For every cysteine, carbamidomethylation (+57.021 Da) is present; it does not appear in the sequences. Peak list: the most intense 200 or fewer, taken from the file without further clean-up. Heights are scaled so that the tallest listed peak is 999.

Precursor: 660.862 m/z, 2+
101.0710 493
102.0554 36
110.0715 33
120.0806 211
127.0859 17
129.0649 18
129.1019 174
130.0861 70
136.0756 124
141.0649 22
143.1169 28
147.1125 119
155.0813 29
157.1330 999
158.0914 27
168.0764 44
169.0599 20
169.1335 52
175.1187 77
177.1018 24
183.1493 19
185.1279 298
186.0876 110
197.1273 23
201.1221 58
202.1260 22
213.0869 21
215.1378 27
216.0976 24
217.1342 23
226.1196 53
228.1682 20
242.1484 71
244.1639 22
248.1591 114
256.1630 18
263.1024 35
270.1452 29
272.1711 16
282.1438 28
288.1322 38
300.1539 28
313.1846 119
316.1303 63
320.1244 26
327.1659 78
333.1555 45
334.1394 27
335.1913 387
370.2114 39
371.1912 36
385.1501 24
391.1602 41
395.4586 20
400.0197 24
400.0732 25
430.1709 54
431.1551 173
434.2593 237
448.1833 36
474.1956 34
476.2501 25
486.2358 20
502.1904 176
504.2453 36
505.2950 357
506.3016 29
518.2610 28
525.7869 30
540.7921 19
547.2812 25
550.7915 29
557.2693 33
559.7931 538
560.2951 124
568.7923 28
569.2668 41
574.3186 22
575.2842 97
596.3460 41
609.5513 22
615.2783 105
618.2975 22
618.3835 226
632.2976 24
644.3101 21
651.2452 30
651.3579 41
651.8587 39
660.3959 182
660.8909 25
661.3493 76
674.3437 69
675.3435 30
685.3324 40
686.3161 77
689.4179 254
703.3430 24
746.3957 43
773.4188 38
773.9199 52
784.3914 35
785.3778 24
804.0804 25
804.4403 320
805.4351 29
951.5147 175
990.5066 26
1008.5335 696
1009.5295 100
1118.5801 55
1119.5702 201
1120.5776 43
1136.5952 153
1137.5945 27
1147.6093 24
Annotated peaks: immonium Q 101.0710, immonium F 120.0806, y1-18 129.1019, y1-17 130.0861, y1 147.1125, a2 157.1330, internal QG-28 158.0914, b2 185.1279, internal QG 186.0876, internal IQ 242.1484, y2 248.1591, internal ALA 256.1630, internal FD 263.1024, internal DAL 300.1539, b3 313.1846, internal GFD 320.1244, internal QGF 333.1555, internal FDA 334.1394, y3 335.1913, b4 370.2114, internal DALA 371.1912, internal GFDA 391.1602, y4 434.2593, internal QGFD 448.1833, y9(2+) 476.2501, y5 505.2950, y5 13C 506.3016, y11-18(2+) 559.7931, y11-18(2+) 13C 560.2951, y11(2+) 568.7923, b6-17 615.2783, y6 618.3835, b6 632.2976, a7 675.3435, b7-18 685.3324, b7-17 686.3161, y7 689.4179, b7 703.3430, y8 804.4403, y8 13C 805.4351, y9 951.5147, y10-18 990.5066, y10 1008.5335, y10 13C 1009.5295, y11-18 1118.5801, y11-17 1119.5702, y11-17 13C 1120.5776, y11 1136.5952, y11 13C 1137.5945
Rank 1: AIQGFDALAVSTK
Confidence in the match: confident, 99%
PTMs: none | Calculated mass: 1319.7085 Da | Share of listed intensity explained: 73% | Bond coverage: 11 of 12 | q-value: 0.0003 | Source protein: Microtubule-associated tumor suppressor candidate 2 homolog (Mtus2, Q3UHD3) | Observed mass: 1319.709 Da

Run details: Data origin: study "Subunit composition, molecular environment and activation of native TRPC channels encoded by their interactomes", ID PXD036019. Species in the dataset: Mus musculus and Rattus norvegicus. Brain plasma membrane-enriched fractions solubilised in ComplexioLyte CL-47 or CL-91; anti-TRPC antibody affinity purification on Dynabeads; SDS-PAGE, lanes split at 50 kDa, in-gel tryptic digest; nanoLC C18, positive-mode DDA on LTQ Orbitrap XL or Q Exactive HF-X. Experimental condition: material: brain plasma membrane-enriched fraction; genotype: TRPC1 knockout; treatment: affinity purification with anti-TRPC1 antibodies (1A+1B); extract: solubilised in ComplexioLyte CL-91. Proteins were proteolysed with trypsin.